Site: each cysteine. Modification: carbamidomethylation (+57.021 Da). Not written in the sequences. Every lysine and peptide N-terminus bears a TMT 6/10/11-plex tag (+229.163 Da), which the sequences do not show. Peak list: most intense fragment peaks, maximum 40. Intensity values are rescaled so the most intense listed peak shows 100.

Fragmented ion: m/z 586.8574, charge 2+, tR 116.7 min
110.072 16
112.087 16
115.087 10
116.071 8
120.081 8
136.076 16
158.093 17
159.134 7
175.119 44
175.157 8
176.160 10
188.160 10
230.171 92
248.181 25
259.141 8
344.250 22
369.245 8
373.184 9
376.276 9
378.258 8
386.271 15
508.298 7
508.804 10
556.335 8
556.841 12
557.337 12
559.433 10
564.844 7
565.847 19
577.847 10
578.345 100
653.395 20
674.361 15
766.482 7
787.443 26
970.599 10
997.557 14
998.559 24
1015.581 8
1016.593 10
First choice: RLGGGLGGTR
Confidence in the match: 90%
Next best: none found
Modified residues: only the fixed ones
Chemical formula: C46[13C]4H90N17[15N]O14
Mass error: +1.2 ppm
Explained intensity: 55%
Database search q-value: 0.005
Precursor neutral mass: 1171.700 Da
Order taken from the database: G3-T9
Annotation:
110.072 16 none
112.087 16 imm(R-NH3)
115.087 10 none
116.071 8 none
120.081 8 none
136.076 16 none
158.093 17 y1-NH3
159.134 7 none
175.119 44 y1
175.157 8 none
176.160 10 none
188.160 10 none
230.171 92 cleaved tag
248.181 25 none
259.141 8 y2-NH3
344.250 22 none
369.245 8 none
373.184 9 y4-NH3
376.276 9 none
378.258 8 none
386.271 15 b1
508.298 7 none
508.804 10 none
556.335 8 none
556.841 12 none
557.337 12 none
559.433 10 none
564.844 7 none
565.847 19 none
577.847 10 prec-H2O++
578.345 100 prec-NH3++
653.395 20 b5-NH3
674.361 15 y8
766.482 7 b6-NH3
787.443 26 y9
970.599 10 none
997.557 14 none
998.559 24 none
1015.581 8 none
1016.593 10 none

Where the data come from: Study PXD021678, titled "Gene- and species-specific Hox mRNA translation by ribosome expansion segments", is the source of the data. This sample is of Mus musculus origin. Protease: trypsin. Acquisition: HCD on LTQ Orbitrap Elite.